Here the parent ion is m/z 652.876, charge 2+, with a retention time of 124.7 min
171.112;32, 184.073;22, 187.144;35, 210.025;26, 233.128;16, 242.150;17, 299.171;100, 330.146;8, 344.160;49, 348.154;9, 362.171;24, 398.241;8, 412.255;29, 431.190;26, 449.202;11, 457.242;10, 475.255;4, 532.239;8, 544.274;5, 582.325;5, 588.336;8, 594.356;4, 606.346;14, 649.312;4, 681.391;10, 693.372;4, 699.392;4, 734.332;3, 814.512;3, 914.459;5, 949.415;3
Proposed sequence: GIQIVTSPYTIL (0.90)
Modified residues: none
Chemical formula: C61H101N13O18
Calculated mass: 1303.7388 Da
Backbone bonds with an ion: 5 of 11
Observed mass: 1303.737 Da
Cleavage: one end was not made by the enzyme
Fragment matches:
171.11: b2
242.15: internal-IQ
299.17: b3
330.15: internal-SPY-H2O
344.16: internal-PYT-H2O
348.15: internal-SPY
362.17: internal-PYT
412.26: b4
449.20: internal-TSPY
475.26: internal-PYTI
588.34: y5-H2O
594.36: b6-H2O
606.35: y5
681.39: b7-H2O
693.37: y6
699.39: b7

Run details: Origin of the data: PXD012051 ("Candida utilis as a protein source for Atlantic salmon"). The sample was obtained from Salmo salar. Recorded for this sample: material: blood plasma. The peptides come from proteins digested with trypsin. MS/MS acquired on Q Exactive.